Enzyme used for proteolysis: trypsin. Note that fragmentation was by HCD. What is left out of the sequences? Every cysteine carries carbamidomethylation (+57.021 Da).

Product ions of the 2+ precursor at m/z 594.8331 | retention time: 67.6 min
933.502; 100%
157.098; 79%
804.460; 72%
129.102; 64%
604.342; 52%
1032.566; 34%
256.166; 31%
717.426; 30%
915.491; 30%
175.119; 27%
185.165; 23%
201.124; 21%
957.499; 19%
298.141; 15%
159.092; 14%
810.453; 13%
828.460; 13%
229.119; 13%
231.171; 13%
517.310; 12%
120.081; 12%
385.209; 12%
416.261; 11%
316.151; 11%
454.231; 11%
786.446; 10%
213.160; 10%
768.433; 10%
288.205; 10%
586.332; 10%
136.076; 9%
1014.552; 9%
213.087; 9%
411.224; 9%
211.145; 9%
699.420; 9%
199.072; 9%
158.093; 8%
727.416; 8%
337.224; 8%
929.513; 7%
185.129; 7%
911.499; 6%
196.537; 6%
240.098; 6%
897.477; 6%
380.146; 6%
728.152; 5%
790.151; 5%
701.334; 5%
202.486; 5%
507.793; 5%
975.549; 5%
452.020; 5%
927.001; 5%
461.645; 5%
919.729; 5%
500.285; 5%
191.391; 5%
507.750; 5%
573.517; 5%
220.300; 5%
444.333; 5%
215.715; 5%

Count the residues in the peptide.
It has 10 residues.

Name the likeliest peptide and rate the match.
[Carbamyl]-LVESLSTQIR
ID confidence: 99%

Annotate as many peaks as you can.
y1 175.119; y2 288.205; y3 416.261; y4 517.310; y5 604.342; y6 717.426; y7 804.460; y8 933.502; y9 1032.566; b1 157.098; b2 256.166; b3 385.209; b9 1014.552; y1-NH3 158.093; y4-NH3 500.285; y5-H2O 586.332; y6-H2O 699.420; y7-H2O 786.446; y8-H2O 915.491; b4-H2O 454.231; a1 129.102; int(SL) 201.124; int(VE) 229.119; int(VES-H2O) 298.141; int(VES) 316.151